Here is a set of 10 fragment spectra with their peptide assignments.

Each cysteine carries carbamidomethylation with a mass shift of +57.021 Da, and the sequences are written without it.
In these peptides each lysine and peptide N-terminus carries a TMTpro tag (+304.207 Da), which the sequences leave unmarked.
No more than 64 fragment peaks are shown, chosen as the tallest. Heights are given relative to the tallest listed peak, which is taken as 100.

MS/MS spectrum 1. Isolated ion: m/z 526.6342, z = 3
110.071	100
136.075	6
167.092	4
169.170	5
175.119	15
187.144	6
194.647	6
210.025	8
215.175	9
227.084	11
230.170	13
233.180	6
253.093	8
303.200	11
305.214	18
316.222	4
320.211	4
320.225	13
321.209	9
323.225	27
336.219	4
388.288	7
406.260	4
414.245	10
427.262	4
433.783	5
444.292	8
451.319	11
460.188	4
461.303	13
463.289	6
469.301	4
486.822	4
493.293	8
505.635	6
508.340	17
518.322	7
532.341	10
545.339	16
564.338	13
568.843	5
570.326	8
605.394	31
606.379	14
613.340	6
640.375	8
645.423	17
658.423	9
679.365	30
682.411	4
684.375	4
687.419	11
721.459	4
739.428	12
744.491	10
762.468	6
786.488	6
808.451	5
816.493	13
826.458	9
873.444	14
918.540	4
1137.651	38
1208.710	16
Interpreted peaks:
y1 +K 451.319
y2 +G 508.340
y3 +P 605.394
y3^2+ 303.200
b1 +T 406.260
b3 +YI 682.411
b4 +G 739.428
b5 +S 826.458
b5-18 808.451
Imm-Y 136.075
tag ion 305.214
Peptide: TYIGSM[+15.9949]PGK (0.99)
Cleavages seen: 7 of 8
Measured neutral mass: 1576.881 Da

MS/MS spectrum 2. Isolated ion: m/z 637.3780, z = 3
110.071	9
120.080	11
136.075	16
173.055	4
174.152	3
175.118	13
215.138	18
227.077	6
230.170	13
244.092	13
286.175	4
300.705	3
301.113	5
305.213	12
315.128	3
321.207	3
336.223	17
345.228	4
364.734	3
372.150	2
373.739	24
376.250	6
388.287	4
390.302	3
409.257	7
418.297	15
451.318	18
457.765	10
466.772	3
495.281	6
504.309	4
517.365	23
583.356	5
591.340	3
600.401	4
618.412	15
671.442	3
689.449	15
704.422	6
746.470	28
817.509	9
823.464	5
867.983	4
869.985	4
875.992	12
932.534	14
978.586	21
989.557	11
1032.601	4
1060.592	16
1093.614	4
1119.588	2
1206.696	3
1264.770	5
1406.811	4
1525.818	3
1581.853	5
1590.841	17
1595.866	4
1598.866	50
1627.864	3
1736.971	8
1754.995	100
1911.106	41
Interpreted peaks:
y1 +R 175.118
y5 978.586
y6 +D 1093.614
y7 +I 1206.696
y9 +SI 1406.811
b1 +A 376.250
b2 +Q 504.309
b3 +S 591.340
b4 +I 704.422
b5 +I 817.509
b6 +D 932.534
tag ion 305.213
Peptide: AQSIIDEELKR (0.90)
Cleavages seen: 7 of 10
Measured neutral mass: 1909.112 Da

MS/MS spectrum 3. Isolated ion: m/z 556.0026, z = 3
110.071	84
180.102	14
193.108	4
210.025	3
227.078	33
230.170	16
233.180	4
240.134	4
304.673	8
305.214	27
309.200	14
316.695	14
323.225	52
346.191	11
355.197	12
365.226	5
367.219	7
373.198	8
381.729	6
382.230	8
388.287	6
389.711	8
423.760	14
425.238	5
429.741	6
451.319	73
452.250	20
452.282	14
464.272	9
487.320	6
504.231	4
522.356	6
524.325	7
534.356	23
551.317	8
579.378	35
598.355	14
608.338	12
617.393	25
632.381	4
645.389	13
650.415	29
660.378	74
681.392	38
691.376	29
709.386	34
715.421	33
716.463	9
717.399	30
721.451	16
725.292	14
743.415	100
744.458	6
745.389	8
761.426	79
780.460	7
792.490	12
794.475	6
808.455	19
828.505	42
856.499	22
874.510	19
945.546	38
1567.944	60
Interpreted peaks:
y1 +K 451.319
y2 +A 522.356
y3 +G 579.378
y4 +A 650.415
y5 +A 721.451
y6 +A 792.490
b1 +F 452.282
b3 +AH 660.378
b4 +T 761.426
b5 +L 874.510
b6 +A 945.546
b10^2+ 608.338
b4-18 743.415
b5-18 856.499
b6-18^2+ 464.272
a3 632.381
Imm-H 110.071
tag ion 305.214
Peptide: FAHTLAAAGAK (0.99)
Cleavages seen: 9 of 10
Measured neutral mass: 1664.986 Da

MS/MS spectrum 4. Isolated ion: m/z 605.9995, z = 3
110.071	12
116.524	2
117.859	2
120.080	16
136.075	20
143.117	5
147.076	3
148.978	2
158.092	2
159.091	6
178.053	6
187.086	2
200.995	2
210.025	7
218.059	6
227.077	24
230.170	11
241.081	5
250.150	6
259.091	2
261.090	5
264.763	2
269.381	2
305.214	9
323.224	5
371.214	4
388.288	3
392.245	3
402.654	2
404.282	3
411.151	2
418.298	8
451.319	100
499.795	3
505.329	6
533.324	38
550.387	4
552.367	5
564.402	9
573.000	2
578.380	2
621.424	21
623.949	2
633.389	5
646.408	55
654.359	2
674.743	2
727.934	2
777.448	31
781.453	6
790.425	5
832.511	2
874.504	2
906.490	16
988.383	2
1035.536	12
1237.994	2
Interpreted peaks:
y1 +K 451.319
y2 +I 564.402
y3 +G 621.424
y4 +C 781.453
b1 +L 418.298
b2 +D 533.324
b3 +I 646.408
b4 +M 777.448
b5 +E 906.490
b6 +E 1035.536
a2 505.329
int(CG) 218.059
int(EE-18) 241.081
int(EE) 259.091
int(ME) 261.090
tag ion 305.214
Peptide: LDIMEECGIK (0.99)
Cleavages seen: 9 of 9
Measured neutral mass: 1814.977 Da

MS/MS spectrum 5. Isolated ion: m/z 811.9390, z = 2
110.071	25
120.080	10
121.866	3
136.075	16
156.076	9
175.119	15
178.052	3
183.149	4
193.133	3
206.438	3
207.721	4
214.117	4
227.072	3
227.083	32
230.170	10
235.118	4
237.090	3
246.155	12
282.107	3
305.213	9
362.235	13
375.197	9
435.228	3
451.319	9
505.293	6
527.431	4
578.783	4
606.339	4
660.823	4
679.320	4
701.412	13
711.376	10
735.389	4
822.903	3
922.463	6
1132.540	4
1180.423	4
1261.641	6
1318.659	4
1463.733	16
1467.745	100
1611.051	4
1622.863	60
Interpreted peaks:
y1 +R 175.119
y2 +A 246.155
y3 +E 375.197
y8 922.463
y11 +PLE 1261.641
b1 +G 362.235
b4 +PLE 701.412
prec 1622.863
Imm-F 120.080
tag ion 305.213
Peptide: GPLEISAFEEAR (0.90)
Cleavages seen: 5 of 11
Measured neutral mass: 1621.863 Da

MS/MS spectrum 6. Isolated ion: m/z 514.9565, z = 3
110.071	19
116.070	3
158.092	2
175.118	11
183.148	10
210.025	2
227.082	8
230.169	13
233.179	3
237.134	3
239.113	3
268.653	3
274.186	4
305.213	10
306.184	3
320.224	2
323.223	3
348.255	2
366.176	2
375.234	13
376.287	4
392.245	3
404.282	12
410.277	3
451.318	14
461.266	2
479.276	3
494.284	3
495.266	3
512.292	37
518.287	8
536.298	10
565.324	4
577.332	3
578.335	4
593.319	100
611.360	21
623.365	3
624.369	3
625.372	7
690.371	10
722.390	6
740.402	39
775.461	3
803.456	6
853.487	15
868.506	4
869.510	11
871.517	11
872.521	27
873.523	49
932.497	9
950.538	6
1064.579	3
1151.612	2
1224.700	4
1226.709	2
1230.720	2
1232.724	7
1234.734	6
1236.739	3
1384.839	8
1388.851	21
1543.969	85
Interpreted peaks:
y1 +R 175.118
y2 +V 274.186
y3 +T 375.234
y4 +H 512.292
y5 +V 611.360
y5^2+ 306.184
y6 +E 740.402
y7 +I 853.487
y8 +P 950.538
y10 +GG 1064.579
y11 +S 1151.612
b1 +S 392.245
b2 +S 479.276
b3 +G 536.298
b4 +G 593.319
b5 +P 690.371
b6 +I 803.456
b7 +E 932.497
y1-17 158.092
y4-18 494.284
y4-17 495.266
y6-18 722.390
b2-18 461.266
b3-18 518.287
a4 565.324
a6 775.461
int(VH) 237.134
int(HT) 239.113
int(EVH) 366.176
Imm-H 110.071
tag ion 305.213
Peptide: SSGGPIEVHTVR (0.99)
Cleavages seen: 11 of 11
Measured neutral mass: 1541.848 Da

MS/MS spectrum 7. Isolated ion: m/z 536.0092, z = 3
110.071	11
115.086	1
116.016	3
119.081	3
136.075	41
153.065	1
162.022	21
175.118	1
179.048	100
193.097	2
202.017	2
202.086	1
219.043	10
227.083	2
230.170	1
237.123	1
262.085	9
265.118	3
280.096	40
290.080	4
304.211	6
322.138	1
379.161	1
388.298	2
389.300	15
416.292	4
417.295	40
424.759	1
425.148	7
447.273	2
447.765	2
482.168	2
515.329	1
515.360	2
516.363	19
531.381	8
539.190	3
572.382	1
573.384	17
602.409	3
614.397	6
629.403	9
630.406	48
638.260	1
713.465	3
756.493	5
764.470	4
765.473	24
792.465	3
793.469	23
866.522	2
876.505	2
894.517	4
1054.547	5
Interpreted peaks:
y1 +R 175.118
y5 515.329
y6 +V 614.397
y7 +V 713.465
b2 +LL 531.381
b4 +PQ 756.493
Imm-H 110.071
Peptide: LLPQHVVVIGAR (0.90)
Cleavages seen: 6 of 11
Measured neutral mass: 1605.006 Da

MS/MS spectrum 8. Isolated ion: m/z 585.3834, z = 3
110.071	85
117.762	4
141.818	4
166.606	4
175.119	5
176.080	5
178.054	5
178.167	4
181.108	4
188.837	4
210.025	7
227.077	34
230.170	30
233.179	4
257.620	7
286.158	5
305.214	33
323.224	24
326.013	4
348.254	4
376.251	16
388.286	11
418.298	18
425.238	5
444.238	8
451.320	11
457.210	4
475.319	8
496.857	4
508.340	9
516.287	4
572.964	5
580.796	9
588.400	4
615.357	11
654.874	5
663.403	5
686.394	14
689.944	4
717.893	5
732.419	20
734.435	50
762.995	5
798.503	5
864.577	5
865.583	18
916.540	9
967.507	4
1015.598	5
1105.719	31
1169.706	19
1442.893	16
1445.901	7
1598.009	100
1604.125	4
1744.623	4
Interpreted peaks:
y1 +K 451.320
y2 +G 508.340
y4 +PE 734.435
y7^2+ +VLK 689.944
b1 +A 376.251
b2 +V 475.319
b3 +L 588.400
a1 348.254
tag ion 305.214
Peptide: AVLKPEGK (0.90)
Cleavages seen: 6 of 7
Measured neutral mass: 1753.128 Da

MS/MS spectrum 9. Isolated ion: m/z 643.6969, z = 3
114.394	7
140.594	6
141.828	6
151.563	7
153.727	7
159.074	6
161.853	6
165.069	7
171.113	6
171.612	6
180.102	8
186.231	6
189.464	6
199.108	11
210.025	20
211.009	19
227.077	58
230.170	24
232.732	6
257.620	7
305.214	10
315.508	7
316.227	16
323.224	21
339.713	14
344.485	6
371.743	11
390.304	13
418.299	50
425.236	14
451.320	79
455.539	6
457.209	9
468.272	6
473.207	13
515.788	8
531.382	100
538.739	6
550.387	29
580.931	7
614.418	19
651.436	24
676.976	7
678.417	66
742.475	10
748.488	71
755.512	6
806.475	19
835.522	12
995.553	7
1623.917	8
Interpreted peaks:
y1 +K 451.320
y2 +V 550.387
y3 +T 651.436
y4 +P 748.488
y5 +S 835.522
y6 +C 995.553
b1 +I 418.299
b2 +L 531.382
b3 +M[+15.9949] 678.417
b4 +Q 806.475
b3-64 614.418
b4-64 742.475
a1 390.304
int(PT-28) 171.113
int(PT) 199.108
tag ion 305.214
Peptide: ILM[+15.9949]QQCSPTVK (0.99)
Cleavages seen: 10 of 10
Measured neutral mass: 1928.069 Da

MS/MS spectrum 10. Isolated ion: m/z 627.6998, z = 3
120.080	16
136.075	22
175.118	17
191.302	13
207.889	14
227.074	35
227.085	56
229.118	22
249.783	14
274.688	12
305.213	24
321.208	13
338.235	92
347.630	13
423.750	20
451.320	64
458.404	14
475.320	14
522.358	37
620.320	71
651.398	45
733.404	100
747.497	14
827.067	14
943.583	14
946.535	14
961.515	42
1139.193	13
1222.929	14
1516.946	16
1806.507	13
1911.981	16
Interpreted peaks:
y1 +K 451.320
y2 +A 522.358
y3 +E 651.398
b3 +EGE 620.320
b4 +I 733.404
b6 +ID 961.515
tag ion 305.213
Peptide: EGEIIDLGVEAK (0.99)
Cleavages seen: 6 of 11
Measured neutral mass: 1880.078 Da

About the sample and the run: Digestion: trypsin. Analysis was carried out on Orbitrap Exploris 480. The software merged each recognised isotope cluster into one peak at charge 1.